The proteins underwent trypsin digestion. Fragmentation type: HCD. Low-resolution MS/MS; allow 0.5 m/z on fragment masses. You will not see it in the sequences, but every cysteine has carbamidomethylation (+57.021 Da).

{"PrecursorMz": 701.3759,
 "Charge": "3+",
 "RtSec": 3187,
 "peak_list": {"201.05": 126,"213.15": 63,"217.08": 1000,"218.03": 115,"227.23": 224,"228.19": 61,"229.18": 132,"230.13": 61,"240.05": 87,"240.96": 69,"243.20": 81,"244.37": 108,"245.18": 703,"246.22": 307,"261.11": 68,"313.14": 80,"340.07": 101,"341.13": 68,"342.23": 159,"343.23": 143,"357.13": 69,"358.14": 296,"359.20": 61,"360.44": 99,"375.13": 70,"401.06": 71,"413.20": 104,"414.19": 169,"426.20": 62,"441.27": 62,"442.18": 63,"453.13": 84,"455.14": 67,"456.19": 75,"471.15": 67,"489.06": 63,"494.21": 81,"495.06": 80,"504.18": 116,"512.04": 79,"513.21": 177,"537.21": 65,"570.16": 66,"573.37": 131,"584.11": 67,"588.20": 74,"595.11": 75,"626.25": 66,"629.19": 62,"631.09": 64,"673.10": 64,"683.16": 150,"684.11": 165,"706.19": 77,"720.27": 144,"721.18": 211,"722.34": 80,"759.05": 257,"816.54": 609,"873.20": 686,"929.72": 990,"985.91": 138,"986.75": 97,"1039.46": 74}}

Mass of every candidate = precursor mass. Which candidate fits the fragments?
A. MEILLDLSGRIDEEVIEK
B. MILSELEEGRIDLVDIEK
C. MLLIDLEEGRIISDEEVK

MLLIDLEEGRIISDEEVK, labeled C.

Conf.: confident
Peak identities:
mz,ion
217.08,a2
229.18,y2-NH3
245.18,b2
340.07,b3-H2O
357.13,y3-H2O
358.14,b3 or y3-NH3
375.13,y3
453.13,b4-H2O
471.15,b4
504.18,y4
573.37,y10^2+
706.19,y6
759.05,y13^2+
816.54,y14^2+
873.20,y15^2+
929.72,y16^2+
985.91,y17^2+